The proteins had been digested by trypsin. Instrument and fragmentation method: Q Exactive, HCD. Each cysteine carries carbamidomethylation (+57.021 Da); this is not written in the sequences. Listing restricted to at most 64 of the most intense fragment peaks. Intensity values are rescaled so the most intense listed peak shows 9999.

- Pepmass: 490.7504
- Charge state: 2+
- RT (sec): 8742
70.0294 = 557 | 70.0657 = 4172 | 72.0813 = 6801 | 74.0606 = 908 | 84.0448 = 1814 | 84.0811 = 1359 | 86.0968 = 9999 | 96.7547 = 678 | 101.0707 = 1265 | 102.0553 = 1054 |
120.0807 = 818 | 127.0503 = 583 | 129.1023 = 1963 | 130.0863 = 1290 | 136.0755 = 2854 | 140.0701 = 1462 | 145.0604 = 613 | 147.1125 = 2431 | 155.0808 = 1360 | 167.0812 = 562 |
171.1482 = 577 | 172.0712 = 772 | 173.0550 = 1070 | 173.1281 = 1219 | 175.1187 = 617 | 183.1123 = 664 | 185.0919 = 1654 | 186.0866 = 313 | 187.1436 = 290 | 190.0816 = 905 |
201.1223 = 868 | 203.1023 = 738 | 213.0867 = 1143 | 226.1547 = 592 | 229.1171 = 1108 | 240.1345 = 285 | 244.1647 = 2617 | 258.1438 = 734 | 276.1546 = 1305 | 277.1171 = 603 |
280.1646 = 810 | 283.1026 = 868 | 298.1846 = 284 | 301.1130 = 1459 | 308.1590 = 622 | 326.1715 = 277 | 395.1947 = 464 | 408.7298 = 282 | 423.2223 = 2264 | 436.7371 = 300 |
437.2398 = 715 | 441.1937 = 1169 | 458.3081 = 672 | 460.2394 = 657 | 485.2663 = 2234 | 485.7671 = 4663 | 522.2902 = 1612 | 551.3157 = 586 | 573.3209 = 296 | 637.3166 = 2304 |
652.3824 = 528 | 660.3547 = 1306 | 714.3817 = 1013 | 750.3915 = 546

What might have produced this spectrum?
ETLDVFEK
How sure: 99%

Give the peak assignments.
y1 (147.1125), y2 (276.1546), y3 (423.2223), y4 (522.2902), y5 (637.3166), y1-H2O (129.1023), y1-NH3 (130.0863), y2-H2O (258.1438), b2-H2O (213.0867), b3-H2O (326.1715), b4-H2O (441.1937), a1 (102.0553), a2 (203.1023), immonium V (72.0813), immonium T (74.0606), immonium E-H2O (84.0448), immonium K-NH3 (84.0811), immonium L/I (86.0968), immonium F (120.0807)
Apparently also in the isolation window: KPLPDYVSISEPK, 3+, precursor 491.60. Ions: b2 (226.1547), y2 (244.1647), y4 (460.2394), b5 (551.3157), y5 (573.3209), y6 (660.3547), b6 (714.3817)